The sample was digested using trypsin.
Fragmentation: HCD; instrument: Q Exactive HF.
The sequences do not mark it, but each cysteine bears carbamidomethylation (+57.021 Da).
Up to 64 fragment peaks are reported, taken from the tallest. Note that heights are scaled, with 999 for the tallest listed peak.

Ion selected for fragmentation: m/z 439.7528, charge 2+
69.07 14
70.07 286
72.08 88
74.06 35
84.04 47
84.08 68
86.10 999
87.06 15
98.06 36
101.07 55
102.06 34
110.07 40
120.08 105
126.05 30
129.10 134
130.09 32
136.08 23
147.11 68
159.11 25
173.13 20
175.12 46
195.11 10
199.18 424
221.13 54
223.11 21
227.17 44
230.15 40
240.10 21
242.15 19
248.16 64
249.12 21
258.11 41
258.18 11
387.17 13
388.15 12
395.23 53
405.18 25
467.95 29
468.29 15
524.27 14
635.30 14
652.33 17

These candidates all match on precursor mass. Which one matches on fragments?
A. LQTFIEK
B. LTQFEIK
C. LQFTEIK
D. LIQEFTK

Answer: D
Per candidate, the matched b and y ions number 2 for A, 1 for B, 2 for C and 6 for D.

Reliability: 99%
Peaks accounted for:
  74.06 imm. T
  84.04 imm. E-H2O
  84.08 imm. K-NH3
  86.10 imm. L/I
  101.07 imm. Q
  102.06 imm. E
  120.08 imm. F
  129.10 y1-H2O
  130.09 y1-NH3
  147.11 y1
  199.18 a2
  221.13 int. FT-CO
  227.17 b2
  230.15 y2-H2O
  240.10 int. QE-H2O
  242.15 int. IQ
  248.16 y2
  249.12 int. FT
  258.11 int. QE
  387.17 int. QEF-H2O
  395.23 y3
  405.18 int. QEF
  524.27 y4
  635.30 y5-NH3
  652.33 y5